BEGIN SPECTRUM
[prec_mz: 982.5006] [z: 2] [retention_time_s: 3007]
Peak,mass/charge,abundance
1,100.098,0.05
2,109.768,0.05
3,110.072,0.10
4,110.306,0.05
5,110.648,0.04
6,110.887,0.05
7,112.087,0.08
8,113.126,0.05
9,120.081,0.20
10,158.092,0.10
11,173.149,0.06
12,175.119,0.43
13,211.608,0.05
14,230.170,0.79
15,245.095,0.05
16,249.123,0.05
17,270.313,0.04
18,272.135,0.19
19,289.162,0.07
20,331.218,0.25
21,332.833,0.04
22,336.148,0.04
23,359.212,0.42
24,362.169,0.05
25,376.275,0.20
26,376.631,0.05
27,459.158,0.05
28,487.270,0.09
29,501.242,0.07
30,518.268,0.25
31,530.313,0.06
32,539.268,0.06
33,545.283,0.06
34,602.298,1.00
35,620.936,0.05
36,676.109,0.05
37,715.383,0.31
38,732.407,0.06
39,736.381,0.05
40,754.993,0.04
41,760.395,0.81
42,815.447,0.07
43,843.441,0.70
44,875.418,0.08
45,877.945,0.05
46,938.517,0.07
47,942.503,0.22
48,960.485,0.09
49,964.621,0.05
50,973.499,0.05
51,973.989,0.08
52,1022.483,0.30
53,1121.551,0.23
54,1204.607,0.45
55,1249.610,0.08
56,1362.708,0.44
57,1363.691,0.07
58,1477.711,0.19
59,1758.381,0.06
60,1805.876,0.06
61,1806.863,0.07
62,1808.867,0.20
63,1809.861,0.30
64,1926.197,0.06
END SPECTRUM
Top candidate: [+229.1629]-EQDLQVFDLETQNR, confident, 99%
PTMs: a TMT 6/10/11-plex tag on the N-terminus | Theoretical neutral mass: 1962.9850 Da | Error: +0.9 ppm | Intensity explained: 76% | Bond coverage: 11 of 13 | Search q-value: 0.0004 | Species: Rattus norvegicus | Measured neutral mass: 1962.987 Da | Order taken from the database: L9-E10, T11-Q12
Annotation: R-NH3 immonium at 112.087, F immonium at 120.081, y1-NH3 at 158.092, y1 at 175.119, intact tag at 230.170, y2-NH3 at 272.135, y2 at 289.162, a1 at 331.218, b1 at 359.212, int VFD at 362.169, b2 at 487.270, y4-NH3 at 501.242, y4 at 518.268, b3 at 602.298, b4 at 715.383, y6 at 760.395, a5 at 815.447, b5 at 843.441, y7 at 875.418, b6 at 942.503, prec-H2O++ at 973.499, prec-NH3++ at 973.989, y8 at 1022.483, y9 at 1121.551, b8 at 1204.607, y10 at 1249.610, y11 at 1362.708, y12 at 1477.711

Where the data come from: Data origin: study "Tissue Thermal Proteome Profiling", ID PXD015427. In terms of species, the sample is from Rattus norvegicus. Proteolytic enzyme: trypsin. The measurements used Q Exactive as the mass spectrometer and HCD for fragmentation.